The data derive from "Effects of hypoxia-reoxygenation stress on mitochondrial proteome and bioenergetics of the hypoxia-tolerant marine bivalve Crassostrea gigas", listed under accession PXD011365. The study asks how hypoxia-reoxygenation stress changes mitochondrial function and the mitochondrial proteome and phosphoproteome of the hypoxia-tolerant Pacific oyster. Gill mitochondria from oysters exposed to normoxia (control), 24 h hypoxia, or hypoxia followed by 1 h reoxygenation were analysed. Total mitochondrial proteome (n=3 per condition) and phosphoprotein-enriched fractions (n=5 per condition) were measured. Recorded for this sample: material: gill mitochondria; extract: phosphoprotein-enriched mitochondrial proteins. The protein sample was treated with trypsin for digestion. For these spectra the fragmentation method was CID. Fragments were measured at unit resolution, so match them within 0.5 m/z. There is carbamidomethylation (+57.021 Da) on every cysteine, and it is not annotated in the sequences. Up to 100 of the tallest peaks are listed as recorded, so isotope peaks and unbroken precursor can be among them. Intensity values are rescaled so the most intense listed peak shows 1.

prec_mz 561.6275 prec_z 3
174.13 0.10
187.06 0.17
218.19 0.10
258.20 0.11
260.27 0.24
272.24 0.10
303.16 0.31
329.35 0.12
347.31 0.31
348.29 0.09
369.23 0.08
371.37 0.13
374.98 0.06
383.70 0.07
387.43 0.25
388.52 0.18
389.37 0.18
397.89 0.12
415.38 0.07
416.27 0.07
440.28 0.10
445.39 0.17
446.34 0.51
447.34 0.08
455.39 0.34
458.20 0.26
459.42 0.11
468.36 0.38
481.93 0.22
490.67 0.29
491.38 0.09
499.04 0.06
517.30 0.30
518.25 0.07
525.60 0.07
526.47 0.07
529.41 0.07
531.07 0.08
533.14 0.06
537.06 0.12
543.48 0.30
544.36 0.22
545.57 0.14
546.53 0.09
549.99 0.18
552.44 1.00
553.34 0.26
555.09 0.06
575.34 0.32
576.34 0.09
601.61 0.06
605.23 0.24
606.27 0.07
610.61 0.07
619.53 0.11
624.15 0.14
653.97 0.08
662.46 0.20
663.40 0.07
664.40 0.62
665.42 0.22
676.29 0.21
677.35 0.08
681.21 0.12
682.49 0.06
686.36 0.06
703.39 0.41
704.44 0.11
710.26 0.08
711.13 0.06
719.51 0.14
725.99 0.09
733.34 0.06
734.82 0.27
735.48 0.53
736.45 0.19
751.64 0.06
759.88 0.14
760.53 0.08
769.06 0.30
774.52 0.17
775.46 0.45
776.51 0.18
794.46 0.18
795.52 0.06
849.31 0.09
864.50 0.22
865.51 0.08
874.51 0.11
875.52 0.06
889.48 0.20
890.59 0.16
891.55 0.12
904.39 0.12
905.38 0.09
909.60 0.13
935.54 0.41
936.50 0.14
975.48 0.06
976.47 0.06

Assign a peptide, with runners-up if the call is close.
TLAHNSGLDAQESIVK
Conf.: 0.99

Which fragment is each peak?
446.34 -> y4, 575.34 -> y5, 703.39 -> y6, 774.52 -> y7, 889.48 -> y8, 445.39 -> y8(2+), 734.82 -> y14(2+), 681.21 -> b7, 794.46 -> b8, 397.89 -> b8(2+), 455.39 -> b9(2+), 619.53 -> b12(2+), 719.51 -> b14(2+), 769.06 -> b15(2+), 686.36 -> y6-NH3, 187.06 -> a2, 258.20 -> a3, 490.67 -> b10(2+) or y14(3+), 447.34 -> y4+i, 576.34 -> y5+i, 704.44 -> y6+i, 795.52 -> b8+i

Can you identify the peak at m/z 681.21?
The ion b7 gives the peak at m/z 681.21; it corresponds to the first 7 residues (TLAHNSG), charge 1+.

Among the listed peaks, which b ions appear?
b7, b8, b9, b12, b14 and b15.